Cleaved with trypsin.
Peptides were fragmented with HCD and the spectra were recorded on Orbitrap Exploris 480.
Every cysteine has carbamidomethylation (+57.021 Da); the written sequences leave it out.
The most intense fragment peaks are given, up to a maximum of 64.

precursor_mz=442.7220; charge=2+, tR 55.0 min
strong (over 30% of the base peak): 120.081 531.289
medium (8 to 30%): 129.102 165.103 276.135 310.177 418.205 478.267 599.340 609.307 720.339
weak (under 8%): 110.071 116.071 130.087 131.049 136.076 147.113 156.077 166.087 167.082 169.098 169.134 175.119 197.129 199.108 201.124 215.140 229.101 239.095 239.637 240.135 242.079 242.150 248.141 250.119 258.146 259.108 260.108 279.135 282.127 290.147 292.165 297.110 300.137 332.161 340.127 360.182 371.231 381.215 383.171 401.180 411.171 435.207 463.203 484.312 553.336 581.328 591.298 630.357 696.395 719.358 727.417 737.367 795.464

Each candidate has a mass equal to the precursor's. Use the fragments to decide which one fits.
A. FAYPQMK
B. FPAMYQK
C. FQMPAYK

Option C. Tally of matched b and y ions: 2 for A, 2 for B and 8 for C.

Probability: 0.99
What each peak is: 120.08 [F immonium]; 129.10 [y1-H2O+]; 130.09 [y1-NH3+]; 136.08 [Y immonium]; 147.11 [y1+]; 169.10 [PA internal]; 229.10 [MP internal]; 239.64 [y4++]; 248.14 [a2+]; 259.11 [b2-NH3+]; 260.11 [QM internal]; 276.14 [b2+]; 292.17 [y2-H2O+]; 300.14 [MPA internal]; 310.18 [y2+]; 332.16 [PAY internal]; 381.22 [y3+]; 463.20 [MPAY internal]; 478.27 [y4+]; 609.31 [y5+]; 720.34 [y6-NH3+]; 737.37 [y6+]